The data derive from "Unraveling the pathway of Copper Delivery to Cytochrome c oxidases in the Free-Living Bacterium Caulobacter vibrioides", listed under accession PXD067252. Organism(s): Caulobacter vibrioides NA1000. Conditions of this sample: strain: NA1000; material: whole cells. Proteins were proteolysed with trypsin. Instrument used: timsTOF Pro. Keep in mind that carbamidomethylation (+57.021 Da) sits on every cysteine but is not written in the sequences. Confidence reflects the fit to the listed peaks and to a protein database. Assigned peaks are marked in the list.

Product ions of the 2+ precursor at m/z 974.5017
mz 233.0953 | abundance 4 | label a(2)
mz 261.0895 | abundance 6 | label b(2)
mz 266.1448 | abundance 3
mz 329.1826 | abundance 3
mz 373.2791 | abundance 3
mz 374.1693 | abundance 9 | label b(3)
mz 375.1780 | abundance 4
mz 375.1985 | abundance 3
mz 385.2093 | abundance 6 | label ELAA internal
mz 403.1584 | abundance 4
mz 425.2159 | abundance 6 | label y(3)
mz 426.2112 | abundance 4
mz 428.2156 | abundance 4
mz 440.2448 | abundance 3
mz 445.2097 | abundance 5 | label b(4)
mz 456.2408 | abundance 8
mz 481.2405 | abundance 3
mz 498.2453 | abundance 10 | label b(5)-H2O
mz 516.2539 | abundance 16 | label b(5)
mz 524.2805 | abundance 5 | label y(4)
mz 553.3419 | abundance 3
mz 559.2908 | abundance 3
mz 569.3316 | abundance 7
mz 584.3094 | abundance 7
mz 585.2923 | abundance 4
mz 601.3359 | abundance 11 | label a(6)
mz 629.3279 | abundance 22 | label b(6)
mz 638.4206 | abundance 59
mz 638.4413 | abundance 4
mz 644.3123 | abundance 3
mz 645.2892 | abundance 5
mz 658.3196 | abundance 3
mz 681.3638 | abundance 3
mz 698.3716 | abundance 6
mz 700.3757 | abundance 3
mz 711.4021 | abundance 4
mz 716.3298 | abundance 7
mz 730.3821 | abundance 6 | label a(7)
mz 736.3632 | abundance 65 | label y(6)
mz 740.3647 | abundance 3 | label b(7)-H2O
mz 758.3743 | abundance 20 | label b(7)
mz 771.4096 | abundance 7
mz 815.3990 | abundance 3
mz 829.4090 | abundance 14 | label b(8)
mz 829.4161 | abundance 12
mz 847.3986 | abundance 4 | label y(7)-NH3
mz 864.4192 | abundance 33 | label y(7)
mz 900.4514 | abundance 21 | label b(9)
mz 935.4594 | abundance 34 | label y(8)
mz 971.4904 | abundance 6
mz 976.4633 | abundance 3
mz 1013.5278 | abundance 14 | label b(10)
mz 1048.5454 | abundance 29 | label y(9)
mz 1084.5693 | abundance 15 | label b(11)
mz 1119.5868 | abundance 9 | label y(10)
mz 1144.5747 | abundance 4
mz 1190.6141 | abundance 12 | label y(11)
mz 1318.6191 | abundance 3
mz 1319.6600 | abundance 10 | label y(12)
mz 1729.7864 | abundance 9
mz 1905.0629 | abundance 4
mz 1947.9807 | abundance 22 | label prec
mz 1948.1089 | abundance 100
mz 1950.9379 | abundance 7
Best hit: MELAALEAALAQPDVSYR 0.90
Backbone bonds with an ion: 13 of 17 | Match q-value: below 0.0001 | Protein's organism: Caulobacter vibrioides | Precursor neutral mass: 1946.989 Da